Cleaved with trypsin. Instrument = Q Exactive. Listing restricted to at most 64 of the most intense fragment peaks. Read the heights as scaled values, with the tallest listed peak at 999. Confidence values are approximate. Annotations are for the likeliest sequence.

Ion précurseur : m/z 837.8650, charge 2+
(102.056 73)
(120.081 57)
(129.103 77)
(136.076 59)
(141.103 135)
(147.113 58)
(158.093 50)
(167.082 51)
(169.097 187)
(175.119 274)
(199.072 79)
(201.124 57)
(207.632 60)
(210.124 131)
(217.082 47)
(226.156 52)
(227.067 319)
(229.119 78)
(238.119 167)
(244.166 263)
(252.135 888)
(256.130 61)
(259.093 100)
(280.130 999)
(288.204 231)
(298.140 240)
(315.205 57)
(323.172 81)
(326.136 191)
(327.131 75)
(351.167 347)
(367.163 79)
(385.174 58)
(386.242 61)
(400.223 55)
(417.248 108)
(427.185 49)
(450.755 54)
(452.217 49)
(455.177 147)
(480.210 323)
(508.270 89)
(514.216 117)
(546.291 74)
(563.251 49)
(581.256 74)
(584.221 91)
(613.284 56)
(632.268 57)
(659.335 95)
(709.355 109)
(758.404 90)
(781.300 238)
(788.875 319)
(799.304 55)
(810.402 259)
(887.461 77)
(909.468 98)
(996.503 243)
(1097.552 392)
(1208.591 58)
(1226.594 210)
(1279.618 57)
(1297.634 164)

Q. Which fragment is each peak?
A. 280.130 [b3-H3PO4]; 1097.552 [y9]; 351.167 [b4-H3PO4]; 480.210 [b5-H3PO4]; 788.875 [precursor-H3PO4^2]; 175.119 [y1]; 810.402 [y6]; 996.503 [y8]; 298.140 [int(PAE)]; 288.204 [y2]; 1226.594 [y10]; 169.097 [int(PA)]; 1297.634 [y11]; 141.103 [int(PA-CO)]; 709.355 [y5]; 417.248 [y3]; 259.093 [int(EE)]; 909.468 [y7]; 546.291 [y4]; 581.256 [b6-H3PO4]; 102.056 [E immonium]; 136.076 [Y immonium]; 1208.591 [y10-H2O]; 201.124 [int(VT)]; 1279.618 [y11-H2O]; 400.223 [y3-NH3]; 158.093 [y1-NH3]

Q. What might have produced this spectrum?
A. (+42.01)-AS(+79.97)PAETSVTYEELR
Confidence: 0.99
Alternatives: -

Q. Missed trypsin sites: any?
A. There are none.